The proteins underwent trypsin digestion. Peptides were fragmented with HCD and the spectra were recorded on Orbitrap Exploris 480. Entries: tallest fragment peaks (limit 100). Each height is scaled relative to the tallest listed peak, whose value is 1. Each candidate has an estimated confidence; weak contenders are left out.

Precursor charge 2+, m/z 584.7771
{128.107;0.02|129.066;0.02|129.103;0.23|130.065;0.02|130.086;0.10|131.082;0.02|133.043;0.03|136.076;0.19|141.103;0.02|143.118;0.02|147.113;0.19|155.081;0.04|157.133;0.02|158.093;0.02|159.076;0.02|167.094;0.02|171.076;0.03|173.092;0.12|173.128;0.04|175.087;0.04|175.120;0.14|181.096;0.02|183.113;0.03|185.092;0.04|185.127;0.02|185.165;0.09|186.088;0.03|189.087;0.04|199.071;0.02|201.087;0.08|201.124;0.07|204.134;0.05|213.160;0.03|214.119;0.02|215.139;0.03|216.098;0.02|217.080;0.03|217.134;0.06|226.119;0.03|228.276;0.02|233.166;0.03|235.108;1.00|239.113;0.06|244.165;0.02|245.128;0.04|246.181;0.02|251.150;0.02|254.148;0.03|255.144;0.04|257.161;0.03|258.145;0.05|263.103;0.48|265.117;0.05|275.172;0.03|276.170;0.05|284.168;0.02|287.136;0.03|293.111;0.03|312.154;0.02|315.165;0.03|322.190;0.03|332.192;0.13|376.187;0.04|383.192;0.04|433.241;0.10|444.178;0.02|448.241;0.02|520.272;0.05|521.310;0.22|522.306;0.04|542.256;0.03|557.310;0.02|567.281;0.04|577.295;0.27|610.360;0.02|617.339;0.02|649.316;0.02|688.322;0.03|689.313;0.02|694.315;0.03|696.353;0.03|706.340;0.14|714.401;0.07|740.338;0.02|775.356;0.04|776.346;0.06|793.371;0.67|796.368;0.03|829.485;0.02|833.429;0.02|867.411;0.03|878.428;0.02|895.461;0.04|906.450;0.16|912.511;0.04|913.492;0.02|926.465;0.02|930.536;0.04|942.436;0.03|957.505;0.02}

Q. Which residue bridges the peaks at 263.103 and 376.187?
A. For a gap of 113.084, the match is leucine or isoleucine (L/I), with residue mass 113.084.

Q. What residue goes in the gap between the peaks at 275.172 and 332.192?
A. For a gap of 57.020, the match is glycine (G), with residue mass 57.021.

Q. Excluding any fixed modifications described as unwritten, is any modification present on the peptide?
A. The answer is no.

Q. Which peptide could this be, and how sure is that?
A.
#1 DFISEGSTGQK	99%

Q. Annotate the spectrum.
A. 147.113 [y(1)], 275.172 [y(2)], 332.192 [y(3)], 433.241 [y(4)], 520.272 [y(5)], 577.295 [y(6)], 706.340 [y(7)], 793.371 [y(8)], 906.450 [y(9)], 263.103 [b(2)], 376.187 [b(3)], 129.103 [y(1)-H2O], 130.086 [y(1)-NH3], 257.161 [y(2)-H2O], 258.145 [y(2)-NH3], 315.165 [y(3)-NH3], 688.322 [y(7)-H2O], 689.313 [y(7)-NH3], 775.356 [y(8)-H2O], 776.346 [y(8)-NH3], 235.108 [a(2)], 131.082 [int. TG-CO], 158.093 [int. GQ-CO], 159.076 [int. TG], 171.076 [int. ST-H2O], 173.128 [int. IS-CO], 183.113 [int. IS-H2O], 186.088 [int. GQ], 189.087 [int. ST], 199.071 [int. SE-H2O], 201.124 [int. IS], 217.080 [int. SE], 287.136 [int. TGQ]

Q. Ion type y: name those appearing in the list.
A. y1, y2, y3, y4, y5, y6, y7, y8 and y9.